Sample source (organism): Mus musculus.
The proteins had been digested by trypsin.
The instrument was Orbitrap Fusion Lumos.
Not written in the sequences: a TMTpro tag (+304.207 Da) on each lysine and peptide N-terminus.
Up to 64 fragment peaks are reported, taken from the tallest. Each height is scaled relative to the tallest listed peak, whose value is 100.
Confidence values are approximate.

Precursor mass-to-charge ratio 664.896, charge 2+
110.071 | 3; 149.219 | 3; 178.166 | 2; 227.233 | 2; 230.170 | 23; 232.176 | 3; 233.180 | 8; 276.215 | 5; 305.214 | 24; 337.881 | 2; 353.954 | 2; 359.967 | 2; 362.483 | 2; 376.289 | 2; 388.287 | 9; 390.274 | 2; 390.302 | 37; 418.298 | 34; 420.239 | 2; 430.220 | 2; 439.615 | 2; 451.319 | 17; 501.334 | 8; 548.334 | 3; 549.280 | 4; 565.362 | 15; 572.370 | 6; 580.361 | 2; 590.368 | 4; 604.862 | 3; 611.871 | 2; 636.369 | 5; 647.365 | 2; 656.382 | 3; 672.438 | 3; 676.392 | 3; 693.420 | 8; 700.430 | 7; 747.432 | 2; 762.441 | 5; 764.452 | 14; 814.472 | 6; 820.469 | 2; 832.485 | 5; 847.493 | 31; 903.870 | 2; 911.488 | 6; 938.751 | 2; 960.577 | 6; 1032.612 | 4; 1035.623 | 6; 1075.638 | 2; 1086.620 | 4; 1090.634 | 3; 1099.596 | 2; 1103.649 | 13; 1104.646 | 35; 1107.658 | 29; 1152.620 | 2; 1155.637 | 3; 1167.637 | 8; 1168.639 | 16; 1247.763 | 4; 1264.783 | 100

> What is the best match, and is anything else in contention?
- LMSGANK (confidence 0.85)

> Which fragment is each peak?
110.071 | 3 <n/a>; 149.219 | 3 <n/a>; 178.166 | 2 <n/a>; 227.233 | 2 <n/a>; 230.170 | 23 <n/a>; 232.176 | 3 <n/a>; 233.180 | 8 <n/a>; 276.215 | 5 <n/a>; 305.214 | 24 <whole tag>; 337.881 | 2 <n/a>; 353.954 | 2 <n/a>; 359.967 | 2 <n/a>; 362.483 | 2 <n/a>; 376.289 | 2 <n/a>; 388.287 | 9 <n/a>; 390.274 | 2 <n/a>; 390.302 | 37 <a1>; 418.298 | 34 <b1>; 420.239 | 2 <n/a>; 430.220 | 2 <n/a>; 439.615 | 2 <n/a>; 451.319 | 17 <y1>; 501.334 | 8 <n/a>; 548.334 | 3 <y2-NH3>; 549.280 | 4 <n/a>; 565.362 | 15 <y2>; 572.370 | 6 <n/a>; 580.361 | 2 <n/a>; 590.368 | 4 <n/a>; 604.862 | 3 <n/a>; 611.871 | 2 <n/a>; 636.369 | 5 <b3>; 647.365 | 2 <n/a>; 656.382 | 3 <precursor-NH3(2+)>; 672.438 | 3 <n/a>; 676.392 | 3 <y4-NH3>; 693.420 | 8 <y4>; 700.430 | 7 <n/a>; 747.432 | 2 <n/a>; 762.441 | 5 <y5-H2O>; 764.452 | 14 <n/a>; 814.472 | 6 <n/a>; 820.469 | 2 <n/a>; 832.485 | 5 <n/a>; 847.493 | 31 <n/a>; 903.870 | 2 <n/a>; 911.488 | 6 <y6>; 938.751 | 2 <n/a>; 960.577 | 6 <n/a>; 1032.612 | 4 <n/a>; 1035.623 | 6 <n/a>; 1075.638 | 2 <n/a>; 1086.620 | 4 <n/a>; 1090.634 | 3 <n/a>; 1099.596 | 2 <n/a>; 1103.649 | 13 <n/a>; 1104.646 | 35 <n/a>; 1107.658 | 29 <n/a>; 1152.620 | 2 <n/a>; 1155.637 | 3 <n/a>; 1167.637 | 8 <n/a>; 1168.639 | 16 <n/a>; 1247.763 | 4 <n/a>; 1264.783 | 100 <n/a>